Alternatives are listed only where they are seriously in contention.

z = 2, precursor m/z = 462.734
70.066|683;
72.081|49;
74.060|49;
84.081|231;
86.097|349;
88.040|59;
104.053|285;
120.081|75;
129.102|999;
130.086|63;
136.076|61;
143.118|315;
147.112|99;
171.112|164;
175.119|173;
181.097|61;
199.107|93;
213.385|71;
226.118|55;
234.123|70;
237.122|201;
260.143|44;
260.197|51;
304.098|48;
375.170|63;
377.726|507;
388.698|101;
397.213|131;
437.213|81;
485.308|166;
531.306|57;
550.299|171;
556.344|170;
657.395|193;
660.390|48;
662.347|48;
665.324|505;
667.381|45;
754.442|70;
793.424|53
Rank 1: MKDLFDR, confident
Share of listed intensity explained: 34% | Cleavages seen: 5 of 6 | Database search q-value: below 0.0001 | Precursor neutral mass: 923.453 Da | Stretches of unproven order: F5-D6
Marked peaks: 84.081 is Imm-K-NH3; 86.097 is Imm-L/I; 88.040 is Imm-D; 104.053 is Imm-M; 120.081 is Imm-F; 175.119 is y1; 260.143 is b2; 375.170 is b3; 388.698 is y6-NH3^2+; 397.213 is y6^2+; 437.213 is y3; 550.299 is y4; 665.324 is y5; 793.424 is y6
Likely also present: GLPTAPQLK [z=2] - 147.112 is y1; 171.112 is b2; 260.197 is y2; 485.308 is y4; 556.344 is y5; 657.395 is y6; 754.442 is y7

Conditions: Species of origin: Maribacter sp. MAR_2009_72. Sample details: strain: MAR_2009_72 (DSM 29384); material: cells; medium: HaHa_100V with 0.3 g/L casamino acids; treatment: galactose; dose: 2 g/L; time: harvest at OD600 0.25. Proteins were proteolysed with trypsin. For these measurements the instrument was Q Exactive HF and fragmentation was done by HCD.